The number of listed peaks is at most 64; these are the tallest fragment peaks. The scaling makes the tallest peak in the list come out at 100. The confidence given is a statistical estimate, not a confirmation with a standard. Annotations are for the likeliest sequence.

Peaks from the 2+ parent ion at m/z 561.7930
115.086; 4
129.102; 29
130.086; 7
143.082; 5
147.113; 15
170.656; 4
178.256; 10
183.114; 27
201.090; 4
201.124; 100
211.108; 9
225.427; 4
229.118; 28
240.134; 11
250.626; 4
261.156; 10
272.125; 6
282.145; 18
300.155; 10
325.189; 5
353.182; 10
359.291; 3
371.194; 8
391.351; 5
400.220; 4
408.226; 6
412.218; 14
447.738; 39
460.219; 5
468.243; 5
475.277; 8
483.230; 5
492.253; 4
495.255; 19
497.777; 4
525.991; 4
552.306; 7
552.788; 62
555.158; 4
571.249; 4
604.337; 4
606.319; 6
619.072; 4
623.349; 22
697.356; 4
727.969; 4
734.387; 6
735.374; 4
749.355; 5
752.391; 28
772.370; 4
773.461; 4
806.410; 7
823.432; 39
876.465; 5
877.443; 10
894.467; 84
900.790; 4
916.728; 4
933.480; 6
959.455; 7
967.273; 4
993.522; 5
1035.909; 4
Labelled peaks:
y1 147.11
y2 261.16
y3 408.23
y4 495.26
y5 623.35
y6 752.39
y7 823.43
y7^2 412.22
y8 894.47
y8^2 447.74
b2 229.12
b3 300.16
b4 371.19
y1-H2O 129.10
y1-NH3 130.09
y5-NH3 606.32
y6-H2O 734.39
y6-NH3 735.37
y7-NH3 806.41
y8-H2O 876.47
y8-NH3 877.44
b2-H2O 211.11
b3-H2O 282.15
b4-H2O 353.18
b7-H2O 697.36
b9-NH3 959.46
a2 201.12
precursor-H2O^2 552.79
int. AA-CO 115.09
int. AA 143.08
int. AAE 272.13
int. AAEK 400.22
Interpretation: EVAAEKSFNK, probability 0.99
Monoisotopic mass: 1121.5717 Da
Explained intensity: 78%
Bond coverage: 8 of 9
Source protein: Pre-mRNA-splicing factor RBM22 (RBM22, Q9NW64)
Position in protein: 281-290
Taxon: Homo sapiens
Neutral mass: 1121.571 Da
Residues whose order the peaks leave open: E1-V2

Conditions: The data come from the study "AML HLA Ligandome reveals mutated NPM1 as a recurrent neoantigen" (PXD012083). The sample is from Homo sapiens. Experimental condition: clinical group: acute myeloid leukemia; extract: HLA-bound peptides (immunoprecipitation). Take into account that no protease digestion was applied to these peptides. The data were collected using HCD fragmentation.